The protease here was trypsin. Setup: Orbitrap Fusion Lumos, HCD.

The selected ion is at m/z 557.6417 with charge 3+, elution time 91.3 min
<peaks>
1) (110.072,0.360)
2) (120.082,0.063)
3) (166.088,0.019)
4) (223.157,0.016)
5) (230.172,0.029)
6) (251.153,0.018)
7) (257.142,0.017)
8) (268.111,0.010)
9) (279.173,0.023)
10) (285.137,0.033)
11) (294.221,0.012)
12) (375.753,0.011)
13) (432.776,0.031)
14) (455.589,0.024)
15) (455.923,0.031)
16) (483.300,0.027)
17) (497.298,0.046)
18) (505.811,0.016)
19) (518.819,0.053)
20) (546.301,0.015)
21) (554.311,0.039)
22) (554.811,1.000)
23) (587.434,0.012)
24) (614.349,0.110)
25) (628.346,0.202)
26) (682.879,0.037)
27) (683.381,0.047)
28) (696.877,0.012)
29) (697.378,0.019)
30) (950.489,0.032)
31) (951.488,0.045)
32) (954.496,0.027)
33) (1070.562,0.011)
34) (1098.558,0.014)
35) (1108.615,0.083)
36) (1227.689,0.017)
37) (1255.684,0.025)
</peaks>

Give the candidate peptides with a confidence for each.
(+229.16)-K(+229.16)YNEDFHLF
Match confidence: high, 99%

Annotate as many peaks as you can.
| m/z | ion |
|---|---|
| 554.811 | b5(2+) |
| 110.072 | imm H |
| 628.346 | b6(2+) |
| 1108.615 | b5 |
| 120.082 | imm F |
| 497.298 | b4(2+) |
| 285.137 | int. FH |
| 432.776 | b3(2+) |
| 230.172 | intact tag |
| 1255.684 | b6 |
| 279.173 | y2 |
| 697.378 | b7(2+) M+1 |
| 166.088 | y1 |
| 251.153 | int. HL |
| 257.142 | int. FH-CO |
| 1227.689 | a6 |
| 223.157 | int. HL-CO |
| 546.301 | b5-NH3(2+) |
| 696.877 | b7(2+) |
| 587.434 | b1 |
| 294.221 | b1(2+) |
| 375.753 | b2(2+) |

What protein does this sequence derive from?
DNA gyrase subunit A (gyrA, B8FXX1), residues 608 to 616.